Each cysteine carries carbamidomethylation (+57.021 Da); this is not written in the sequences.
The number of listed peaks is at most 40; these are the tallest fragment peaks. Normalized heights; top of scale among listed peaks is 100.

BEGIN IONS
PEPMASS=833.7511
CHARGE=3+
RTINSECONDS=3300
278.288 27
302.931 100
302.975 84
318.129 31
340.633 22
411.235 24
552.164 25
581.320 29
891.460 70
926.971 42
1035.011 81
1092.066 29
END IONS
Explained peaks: 891.460: y16++, 926.971: y17++, 1035.011: y19++, 318.129: b3
Candidate sequences:
  TSELSEAPQKSLGHEVNELTSSR (60%)
  another sequence or form (40%)
Neutral mass: 2498.231 Da

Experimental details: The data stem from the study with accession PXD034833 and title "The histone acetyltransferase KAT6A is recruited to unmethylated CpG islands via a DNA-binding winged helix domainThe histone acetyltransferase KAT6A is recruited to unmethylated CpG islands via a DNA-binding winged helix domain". The specimen is from Homo sapiens. Conditions of this sample: strain: HEK293; material: cells; extract: FLAG immunoprecipitation. Peptides were generated by digestion with trypsin. Which instrument and fragmentation? Q Exactive HF and HCD.